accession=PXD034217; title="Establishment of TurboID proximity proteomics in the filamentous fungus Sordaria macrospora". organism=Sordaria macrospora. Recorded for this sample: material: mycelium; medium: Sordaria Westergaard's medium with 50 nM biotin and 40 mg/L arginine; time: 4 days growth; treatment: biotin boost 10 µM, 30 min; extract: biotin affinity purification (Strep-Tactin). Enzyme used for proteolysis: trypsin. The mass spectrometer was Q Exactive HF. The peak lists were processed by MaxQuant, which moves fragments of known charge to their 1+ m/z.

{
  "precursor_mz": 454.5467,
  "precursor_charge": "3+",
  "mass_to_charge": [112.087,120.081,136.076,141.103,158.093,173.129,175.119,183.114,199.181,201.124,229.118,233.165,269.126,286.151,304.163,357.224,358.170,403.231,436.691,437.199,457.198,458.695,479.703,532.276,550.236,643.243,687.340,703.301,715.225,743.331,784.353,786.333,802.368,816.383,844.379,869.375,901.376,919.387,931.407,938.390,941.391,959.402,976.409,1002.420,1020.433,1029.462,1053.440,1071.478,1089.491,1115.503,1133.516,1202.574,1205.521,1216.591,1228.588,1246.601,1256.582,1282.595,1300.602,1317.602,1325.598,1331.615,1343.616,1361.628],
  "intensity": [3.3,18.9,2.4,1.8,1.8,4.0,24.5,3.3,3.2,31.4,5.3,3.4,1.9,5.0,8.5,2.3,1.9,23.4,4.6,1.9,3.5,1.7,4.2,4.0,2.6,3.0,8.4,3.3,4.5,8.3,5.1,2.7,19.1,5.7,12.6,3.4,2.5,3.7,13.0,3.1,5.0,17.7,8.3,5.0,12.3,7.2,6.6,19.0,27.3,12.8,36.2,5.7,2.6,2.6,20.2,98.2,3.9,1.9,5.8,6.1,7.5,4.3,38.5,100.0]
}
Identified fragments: imm R-NH3 112.087 | imm Y 136.076 | y1-NH3 158.093 | y1 175.119 | a2 201.124 | b2 229.118 | y2-H2O 286.151 | y2 304.163 | y3 403.231 | y7-H2O 901.376 | y7 919.387 | a8 931.407 | b8-H2O 941.391 | b8 959.402 | y8-H2O 1002.420 | y8 1020.433 | y9-H2O 1115.503 | y9 1133.516 | y10-H2O 1228.588 | y10 1246.601 | p 1361.628
Matches:
1. DLLTSYVEVER, carrying a calcium ion in place of two protons (+37.947 Da) at an undetermined site | 90%
Protein match: Biotin carboxylase (SMACR_09567, A0A8S8ZG96)
Location: 922-932
Organism: Sordaria macrospora
Measured neutral mass: 1360.618 Da